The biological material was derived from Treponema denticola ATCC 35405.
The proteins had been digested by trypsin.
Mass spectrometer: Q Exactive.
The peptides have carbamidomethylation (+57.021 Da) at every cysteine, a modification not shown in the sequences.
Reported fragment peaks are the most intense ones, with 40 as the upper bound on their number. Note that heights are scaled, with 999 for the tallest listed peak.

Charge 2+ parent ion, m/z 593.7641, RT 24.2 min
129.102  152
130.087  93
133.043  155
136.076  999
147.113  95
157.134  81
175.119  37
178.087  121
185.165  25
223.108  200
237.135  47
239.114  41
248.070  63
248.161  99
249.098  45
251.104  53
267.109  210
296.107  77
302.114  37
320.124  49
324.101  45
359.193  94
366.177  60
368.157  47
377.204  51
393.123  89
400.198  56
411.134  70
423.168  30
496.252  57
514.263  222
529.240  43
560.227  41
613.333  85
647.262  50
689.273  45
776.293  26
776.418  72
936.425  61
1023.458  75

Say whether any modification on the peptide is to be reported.
Modifications to report: none.

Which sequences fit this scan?
* YSCYVHETK [very high, 99%]

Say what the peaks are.
  147.113 y1 +K
  248.161 y2 +T
  377.204 y3 +E
  514.263 y4 +H
  613.333 y5 +V
  936.425 y7 +CY
  1023.458 y8 +S
  251.104 b2 +YS
  411.134 b3 +C
  129.102 y1-18
  130.087 y1-17
  359.193 y3-18
  496.252 y4-18
  393.123 b3-18
  223.108 a2
  237.135 int VH
  239.114 int HE-28
  248.070 int SC
  249.098 int HE-18
  267.109 int HE
  296.107 int CY-28
  324.101 int CY
  366.177 int VHE
  368.157 int HET
  400.198 int YVH
  423.168 int CYV
  529.240 int YVHE
  560.227 int CYVH
  133.043 imm. C(cam)
  136.076 imm. Y

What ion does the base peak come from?
Ion: imm. Y. m/z: 136.076. Corresponds to the immonium ion of tyrosine.

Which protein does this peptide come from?
Protease II (ptrB, Q73KS7), residues 224 to 232.